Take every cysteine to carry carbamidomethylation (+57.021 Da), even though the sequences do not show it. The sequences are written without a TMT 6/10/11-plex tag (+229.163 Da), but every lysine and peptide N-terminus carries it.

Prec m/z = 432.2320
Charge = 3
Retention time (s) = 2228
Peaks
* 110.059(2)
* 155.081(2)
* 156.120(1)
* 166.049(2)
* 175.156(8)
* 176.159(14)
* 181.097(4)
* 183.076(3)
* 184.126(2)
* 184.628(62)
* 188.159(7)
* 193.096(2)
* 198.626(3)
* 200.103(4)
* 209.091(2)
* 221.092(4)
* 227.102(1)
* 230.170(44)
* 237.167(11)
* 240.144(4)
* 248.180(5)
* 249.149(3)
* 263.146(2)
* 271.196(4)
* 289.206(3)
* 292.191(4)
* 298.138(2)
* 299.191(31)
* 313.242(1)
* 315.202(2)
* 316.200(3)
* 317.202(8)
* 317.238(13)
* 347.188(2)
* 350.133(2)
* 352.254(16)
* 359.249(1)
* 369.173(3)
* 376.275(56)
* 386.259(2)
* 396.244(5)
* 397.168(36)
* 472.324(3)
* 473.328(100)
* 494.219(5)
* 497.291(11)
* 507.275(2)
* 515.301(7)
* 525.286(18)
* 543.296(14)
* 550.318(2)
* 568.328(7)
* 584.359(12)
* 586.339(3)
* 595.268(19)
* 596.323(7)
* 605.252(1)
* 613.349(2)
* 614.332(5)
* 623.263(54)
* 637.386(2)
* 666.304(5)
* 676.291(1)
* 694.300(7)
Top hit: S(ph)PEAQPK
Chance of being right: 99%
Modifications: phosphorylation on S1
Formula: C48[13C]8H94N11[15N]2O19P
Intensity explained: 59%
Protein's organism: Homo sapiens
Observed mass: 1293.674 Da
Order not shown by the fragments: none
Fragment assignments: 376.28 y1, 473.33 y2, 237.17 y2(2+), 397.17 b1, 494.22 b2, 623.26 b3, 694.30 b4, 359.25 y1-NH3, 584.36 y3-NH3, 396.24 b2-H3PO4, 525.29 b3-H3PO4, 605.25 b3-H2O, 596.32 b4-H3PO4, 676.29 b4-H2O, 369.17 a1, 595.27 a3, 666.30 a4, 200.10 internal AQ, 209.09 internal PE-H2O, 227.10 internal PE, 298.14 internal PEA, 230.17 tag ion

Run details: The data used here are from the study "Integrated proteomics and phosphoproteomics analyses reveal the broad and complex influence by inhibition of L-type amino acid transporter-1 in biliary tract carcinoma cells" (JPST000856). Sample organism: Homo sapiens. Conditions of this sample: strain: KKU-213; material: biliary tract cancer cells; extract: IMAC phosphopeptide enrichment. Cleavage enzyme: trypsin. The mass spectrometer was Q Exactive.